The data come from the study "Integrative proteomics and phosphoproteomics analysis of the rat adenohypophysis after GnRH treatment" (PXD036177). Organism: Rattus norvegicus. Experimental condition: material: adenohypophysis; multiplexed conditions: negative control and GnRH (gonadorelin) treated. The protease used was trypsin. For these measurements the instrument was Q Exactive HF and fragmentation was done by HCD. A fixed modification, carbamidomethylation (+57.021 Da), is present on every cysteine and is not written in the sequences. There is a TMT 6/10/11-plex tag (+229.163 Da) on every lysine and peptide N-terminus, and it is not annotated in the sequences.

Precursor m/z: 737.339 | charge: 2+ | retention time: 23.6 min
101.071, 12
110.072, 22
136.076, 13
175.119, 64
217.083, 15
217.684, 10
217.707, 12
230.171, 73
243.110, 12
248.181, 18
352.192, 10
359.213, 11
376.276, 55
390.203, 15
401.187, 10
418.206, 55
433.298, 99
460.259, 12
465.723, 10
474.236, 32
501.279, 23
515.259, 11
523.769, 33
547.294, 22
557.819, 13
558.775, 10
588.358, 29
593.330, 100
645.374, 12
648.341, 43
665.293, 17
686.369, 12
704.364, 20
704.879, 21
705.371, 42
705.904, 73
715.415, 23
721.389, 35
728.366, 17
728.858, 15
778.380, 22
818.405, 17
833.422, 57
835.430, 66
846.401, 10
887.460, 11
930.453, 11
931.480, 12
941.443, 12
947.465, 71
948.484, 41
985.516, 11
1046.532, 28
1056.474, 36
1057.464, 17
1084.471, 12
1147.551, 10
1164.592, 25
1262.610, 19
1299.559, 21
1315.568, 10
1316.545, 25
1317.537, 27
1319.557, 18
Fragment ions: {"175.119": "y_1 +R", "418.206": "y_3 +QD", "1084.471": "y_9", "390.203": "b_1 +C", "665.293": "b_4 +SGM", "778.380": "b_5 +L", "941.443": "b_6 +Y", "1056.474": "b_7 +D", "1299.559": "b_9 +QD", "101.071": "imm(Q)", "136.076": "imm(Y)", "230.171": "intact tag"}
Top candidate: CSGMLYDQDR
Estimated confidence: 0.98
Also possible: n/a
Modifications: only the fixed ones
Elemental formula: C57[13C]4H97N16[15N]O21S2
Intensity explained: 21%
Bonds covered: 6 of 9
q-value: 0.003
Source protein: Cartilage intermediate layer protein (Cilp, A0ABK0LIQ2)
Species: Rattus norvegicus
Probable co-eluting peptide: ETSTGQNVSELNQCGK, charge 3, m/z 737.38; its peaks: y_1 376.276, y_2 433.298, b_2 460.259, b_3 547.294, y_3 593.330, b_4 648.341, y_4 721.389, b_6 833.422, y_5 835.430, b_7 947.465, b_8 1046.532, y_8 1164.592, b_10 1262.610